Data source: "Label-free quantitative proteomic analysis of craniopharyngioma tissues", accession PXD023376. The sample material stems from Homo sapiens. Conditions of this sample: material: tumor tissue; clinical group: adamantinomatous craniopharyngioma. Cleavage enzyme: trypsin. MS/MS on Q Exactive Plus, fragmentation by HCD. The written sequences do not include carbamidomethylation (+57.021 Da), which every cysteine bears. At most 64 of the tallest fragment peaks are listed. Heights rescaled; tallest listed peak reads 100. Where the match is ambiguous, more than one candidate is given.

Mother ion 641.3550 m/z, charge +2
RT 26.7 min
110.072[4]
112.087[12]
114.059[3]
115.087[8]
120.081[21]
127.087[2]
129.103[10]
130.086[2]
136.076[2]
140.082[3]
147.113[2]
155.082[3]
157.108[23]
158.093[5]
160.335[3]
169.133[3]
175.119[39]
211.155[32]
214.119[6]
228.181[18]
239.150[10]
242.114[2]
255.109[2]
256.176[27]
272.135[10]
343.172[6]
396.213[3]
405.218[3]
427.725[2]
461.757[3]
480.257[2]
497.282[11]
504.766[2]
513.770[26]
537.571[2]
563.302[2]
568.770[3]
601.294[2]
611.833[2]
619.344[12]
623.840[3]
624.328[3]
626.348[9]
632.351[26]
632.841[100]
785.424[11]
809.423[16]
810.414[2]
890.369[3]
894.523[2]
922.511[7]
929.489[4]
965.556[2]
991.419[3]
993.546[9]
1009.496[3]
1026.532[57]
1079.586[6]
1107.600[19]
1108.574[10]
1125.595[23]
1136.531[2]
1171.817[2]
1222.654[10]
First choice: RVPGSPTNLANR
Certainty: secure, 99%
Also possible: none
PTMs: none | Formula: C53H92N20O17 | Theoretical neutral mass: 1280.6949 Da | Error: +0.4 ppm | Bond coverage: 8 of 11 | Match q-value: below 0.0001 | Protein match: Basement membrane-specific heparan sulfate proteoglycan core protein (HSPG2, P98160) | Protein positions: 3708-3719 | Taxon: Homo sapiens | Order not shown by the fragments: G4-S5, P6-N8
Fragment ions: y1 = 175.119, y7 = 785.424, y9 = 929.489, y10 = 1026.532, y10^2 = 513.770, y11 = 1125.595, y11^2 = 563.302, b2 = 256.176, b5 = 497.282, b8 = 809.423, b8^2 = 405.218, b9 = 922.511, b9^2 = 461.757, b10 = 993.546, b11 = 1107.600, y1-H2O = 157.108, y1-NH3 = 158.093, y2-NH3 = 272.135, y3-NH3 = 343.172, y8-H2O^2 = 427.725, y10-NH3 = 1009.496, y10-H2O^2 = 504.766, y11-NH3 = 1108.574, b2-NH3 = 239.150, b5-NH3 = 480.257, b8-H2O^2 = 396.213, a2 = 228.181, a10 = 965.556, prec-H2O^2 = 632.351, prec-NH3^2 = 632.841, internal-PG-CO = 127.087, internal-PG = 155.082, internal-PGS = 242.114, imm R-NH3 = 112.087